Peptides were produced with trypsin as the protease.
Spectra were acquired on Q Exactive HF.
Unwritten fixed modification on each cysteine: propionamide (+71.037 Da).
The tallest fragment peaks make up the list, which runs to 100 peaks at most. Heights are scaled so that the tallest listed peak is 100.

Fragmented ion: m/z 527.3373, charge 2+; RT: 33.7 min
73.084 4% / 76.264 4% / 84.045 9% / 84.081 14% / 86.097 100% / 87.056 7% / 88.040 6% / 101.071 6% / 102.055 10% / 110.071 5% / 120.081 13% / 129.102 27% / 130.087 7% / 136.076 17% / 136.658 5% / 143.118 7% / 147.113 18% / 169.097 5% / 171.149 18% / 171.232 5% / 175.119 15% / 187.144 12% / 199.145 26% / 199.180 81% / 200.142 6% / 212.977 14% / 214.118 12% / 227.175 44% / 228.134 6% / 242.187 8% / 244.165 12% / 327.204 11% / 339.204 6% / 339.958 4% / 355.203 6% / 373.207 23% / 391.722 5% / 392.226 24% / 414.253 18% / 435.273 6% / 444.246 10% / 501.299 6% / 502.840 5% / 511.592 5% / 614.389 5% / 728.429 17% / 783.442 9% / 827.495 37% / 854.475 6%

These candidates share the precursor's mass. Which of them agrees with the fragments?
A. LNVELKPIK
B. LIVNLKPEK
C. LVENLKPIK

(B)
Ion matches (b and y): 3 for A, 8 for B and 1 for C.

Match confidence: firm
What each peak is: 84.045 is Imm-E-H2O; 84.081 is Imm-K-NH3; 86.097 is Imm-L/I; 87.056 is Imm-N; 102.055 is Imm-E; 129.102 is y1-H2O; 130.087 is y1-NH3; 147.113 is y1; 199.180 is a2; 214.118 is int(VN); 227.175 is b2; 228.134 is int(NL); 242.187 is int(LK); 327.204 is int(IVN); 373.207 is y3; 414.253 is y7++; 501.299 is y4; 614.389 is y5; 728.429 is y6; 827.495 is y7